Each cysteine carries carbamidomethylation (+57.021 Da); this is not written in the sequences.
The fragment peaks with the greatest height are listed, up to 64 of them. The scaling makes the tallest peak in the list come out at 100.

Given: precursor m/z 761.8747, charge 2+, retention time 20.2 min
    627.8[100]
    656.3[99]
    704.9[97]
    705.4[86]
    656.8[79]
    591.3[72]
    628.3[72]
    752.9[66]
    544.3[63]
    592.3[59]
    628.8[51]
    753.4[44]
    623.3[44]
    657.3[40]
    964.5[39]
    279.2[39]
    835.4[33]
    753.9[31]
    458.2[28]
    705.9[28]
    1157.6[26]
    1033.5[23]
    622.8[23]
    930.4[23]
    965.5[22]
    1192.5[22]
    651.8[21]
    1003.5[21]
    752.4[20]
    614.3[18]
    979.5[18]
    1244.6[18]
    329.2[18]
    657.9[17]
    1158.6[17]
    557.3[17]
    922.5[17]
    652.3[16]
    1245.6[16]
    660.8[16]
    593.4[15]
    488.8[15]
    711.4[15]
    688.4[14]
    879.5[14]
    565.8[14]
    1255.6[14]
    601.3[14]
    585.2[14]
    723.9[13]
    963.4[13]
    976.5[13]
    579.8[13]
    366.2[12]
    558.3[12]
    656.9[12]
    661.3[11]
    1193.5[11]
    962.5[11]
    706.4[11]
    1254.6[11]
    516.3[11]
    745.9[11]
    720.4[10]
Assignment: NPGPPGPAPHGPPAPY
Estimated confidence: 99%
Mods: none; Monoisotopic mass: 1521.7365 Da; Precursor mass error: -1.1 ppm; Share of listed intensity explained: 38%; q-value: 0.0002; Source protein: Far upstream element-binding protein 1 (FUBP1, Q96AE4); Position in protein: 490-505; Species: Homo sapiens
Assignments: 279.2 = y2, 544.3 = y5, 601.3 = y6, 835.4 = y8, 1003.5 = y10, 1157.6 = y12, 1254.6 = y13, 627.8 = y13++, 656.3 = y14++, 704.9 = y15++, 366.2 = b4, 688.4 = b8, 922.5 = b10, 979.5 = b11, 1244.6 = b14, 720.4 = y7-H2O, 962.5 = b11-NH3, 752.9 = precursor-H2O++, 1158.6 = y12 M+1, 1245.6 = b14 M+1

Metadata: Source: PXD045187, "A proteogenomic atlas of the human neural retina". Sample: Homo sapiens. Sample conditions: material: neural retina; clinical group: healthy (no visual impairment). Digest: chymotrypsin. The data come from timsTOF Pro 2. Fragment m/z values are accurate only to about 0.5.